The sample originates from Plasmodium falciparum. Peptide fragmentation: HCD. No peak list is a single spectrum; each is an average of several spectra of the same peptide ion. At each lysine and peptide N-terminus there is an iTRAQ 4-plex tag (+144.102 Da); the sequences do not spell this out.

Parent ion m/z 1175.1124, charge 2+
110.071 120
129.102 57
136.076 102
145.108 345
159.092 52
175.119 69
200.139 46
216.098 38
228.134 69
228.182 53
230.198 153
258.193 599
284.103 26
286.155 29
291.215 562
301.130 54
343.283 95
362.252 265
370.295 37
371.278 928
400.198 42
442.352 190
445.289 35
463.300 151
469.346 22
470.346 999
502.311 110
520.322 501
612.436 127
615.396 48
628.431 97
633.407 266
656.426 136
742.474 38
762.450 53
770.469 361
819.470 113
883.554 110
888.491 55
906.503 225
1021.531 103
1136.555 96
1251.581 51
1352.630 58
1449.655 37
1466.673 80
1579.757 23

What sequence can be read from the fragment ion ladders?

Since the precursor at m/z 1175.1124 has charge 2+, its neutral mass is 2348.210 Da.

y ions in order from the C-terminus, measured from water plus a proton (19.018):
y1 291.215: +272.197 = K(+144.10)
y2 362.252: +71.037 = A
y3 463.300: +101.048 = T
y4 520.322: +57.022 = G
y5 633.407: +113.085 = L/I
y6 762.450: +129.043 = E
y7 819.470: +57.020 = G
y8 906.503: +87.033 = S
y9 1021.531: +115.028 = D
y10 1136.555: +115.024 = D
y11 1251.581: +115.026 = D
y12 1352.630: +101.049 = T
y13 1466.673: +114.043 = N
y14 1579.757: +113.084 = L/I
Beyond the last y ion, up to the whole peptide (MH+): 769.46 = a gap, not read here

b series, read from the N-terminus, beginning at a proton (1.007):
b1 258.193: +257.186 = L/I with the terminal +144.10
b2 371.278: +113.085 = L/I
b3 470.346: +99.068 = V
b4 656.426: +186.080 = W
b5 770.469: +114.043 = N
b6 883.554: +113.085 = L/I

The spectrum matches LIVWNINTDDDSGEIGTAK, whose calculated mass is 2348.210 Da. These steps cannot tell L from I.

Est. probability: 0.99
Assigned peaks:
- 145.108: cleaved tag
- 159.092: Imm-W
- 200.139: internal NI-CO
- 216.098: internal NT
- 228.134: internal NI
- 230.198: a1
- 258.193: b1
- 286.155: internal VW
- 291.215: y1
- 301.130: internal WN
- 343.283: a2
- 362.252: y2
- 371.278: b2
- 400.198: internal VWN
- 442.352: a3
- 445.289: y3-H2O
- 463.300: y3
- 470.346: b3
- 502.311: y4-H2O
- 520.322: y4
- 615.396: y5-H2O
- 628.431: a4
- 633.407: y5
- 656.426: b4
- 742.474: a5
- 762.450: y6
- 770.469: b5
- 819.470: y7
- 883.554: b6
- 888.491: y8-H2O
- 906.503: y8
- 1021.531: y9
- 1136.555: y10
- 1251.581: y11
- 1352.630: y12
- 1449.655: y13-NH3
- 1466.673: y13
- 1579.757: y14